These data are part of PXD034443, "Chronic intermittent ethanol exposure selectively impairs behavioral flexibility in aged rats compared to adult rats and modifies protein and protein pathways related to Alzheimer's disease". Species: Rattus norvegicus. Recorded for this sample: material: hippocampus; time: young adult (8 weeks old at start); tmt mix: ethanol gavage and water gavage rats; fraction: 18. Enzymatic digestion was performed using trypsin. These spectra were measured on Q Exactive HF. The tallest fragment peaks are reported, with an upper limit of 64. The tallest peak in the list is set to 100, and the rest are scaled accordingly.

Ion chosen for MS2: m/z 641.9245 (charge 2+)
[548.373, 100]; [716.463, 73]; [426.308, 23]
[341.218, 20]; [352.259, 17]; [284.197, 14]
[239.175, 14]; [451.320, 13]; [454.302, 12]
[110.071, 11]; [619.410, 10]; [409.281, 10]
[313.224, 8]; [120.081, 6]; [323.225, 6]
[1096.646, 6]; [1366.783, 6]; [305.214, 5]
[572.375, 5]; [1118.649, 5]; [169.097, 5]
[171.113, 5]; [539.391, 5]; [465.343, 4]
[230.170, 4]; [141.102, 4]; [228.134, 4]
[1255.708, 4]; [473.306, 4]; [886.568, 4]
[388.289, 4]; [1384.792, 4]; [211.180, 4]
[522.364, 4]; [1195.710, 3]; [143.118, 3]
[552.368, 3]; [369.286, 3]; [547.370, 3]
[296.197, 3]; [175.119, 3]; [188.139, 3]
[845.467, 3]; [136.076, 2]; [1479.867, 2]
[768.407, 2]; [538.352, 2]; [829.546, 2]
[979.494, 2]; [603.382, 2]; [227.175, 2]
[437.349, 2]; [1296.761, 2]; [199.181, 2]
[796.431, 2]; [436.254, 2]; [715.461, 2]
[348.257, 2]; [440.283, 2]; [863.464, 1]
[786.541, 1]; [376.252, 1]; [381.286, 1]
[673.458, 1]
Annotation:
  451.320 y_1
  548.373 y_2
  619.410 y_3
  716.463 y_4
  829.546 y_5
  886.568 y_6
  171.113 b_2
  284.197 b_3
  454.302 b_5
  143.118 a_2
  426.308 a_5
  141.102 int. PA-CO
  169.097 int. PA
  199.181 int. LL-CO
  227.175 int. LL
  341.218 int. GLLG
  305.214 tag ion
Candidate peptides:
- LGLLGLPAPK(+304.21) (0.99)
Modified residues: a TMTpro tag on K10 | Elemental formula: C55[13C]7H108N12[15N]2O14 | Theoretical neutral mass: 1281.8345 Da | Error: -0.0 ppm | Bonds covered: 8 of 9 | Source protein: Cell division cycle 5-like protein (Cdc5l, O08837) | Location: 478-487 | Neutral mass: 1281.834 Da | Residues whose order the peaks leave open: L1-G2